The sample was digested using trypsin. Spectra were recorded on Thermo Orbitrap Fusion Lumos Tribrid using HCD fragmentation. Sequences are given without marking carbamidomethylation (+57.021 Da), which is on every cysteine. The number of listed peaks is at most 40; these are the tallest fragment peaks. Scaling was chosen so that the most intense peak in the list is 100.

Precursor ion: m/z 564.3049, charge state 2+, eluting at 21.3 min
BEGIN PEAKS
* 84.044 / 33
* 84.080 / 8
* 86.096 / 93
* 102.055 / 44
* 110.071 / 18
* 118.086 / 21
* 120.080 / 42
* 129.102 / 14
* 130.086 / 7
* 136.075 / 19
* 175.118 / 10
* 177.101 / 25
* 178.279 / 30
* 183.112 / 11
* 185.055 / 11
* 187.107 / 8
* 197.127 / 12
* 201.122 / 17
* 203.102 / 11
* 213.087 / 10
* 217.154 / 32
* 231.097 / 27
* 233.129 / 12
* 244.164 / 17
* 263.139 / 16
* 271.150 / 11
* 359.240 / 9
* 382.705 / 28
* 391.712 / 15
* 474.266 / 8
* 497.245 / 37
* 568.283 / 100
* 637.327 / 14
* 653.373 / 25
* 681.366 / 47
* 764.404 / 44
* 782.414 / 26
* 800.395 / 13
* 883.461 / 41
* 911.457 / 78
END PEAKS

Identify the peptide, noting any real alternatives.
RNPEAITEVV 99%

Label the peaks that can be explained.
imm E-H2O: 84.044
imm L/I: 86.096
imm E: 102.055
y1: 118.086
TE-CO internal: 203.102
TE-H2O internal: 213.087
y2: 217.154
TE internal: 231.097
b2: 271.150
b7-H2O++: 382.705
b7++: 391.712
b4: 497.245
b5: 568.283
a6: 653.373
b6: 681.366
b7-H2O: 764.404
b7: 782.414
a8: 883.461
b8: 911.457

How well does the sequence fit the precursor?
That is an error of -2.6 ppm, since the calculated m/z is 564.3064.

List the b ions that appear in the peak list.
b2, b4, b5, b6, b7 and b8.

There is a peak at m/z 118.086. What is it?
The ion observed at m/z 118.086 is y1. It represents the last residue (V), charge 1+.

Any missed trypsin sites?
1, namely after R1.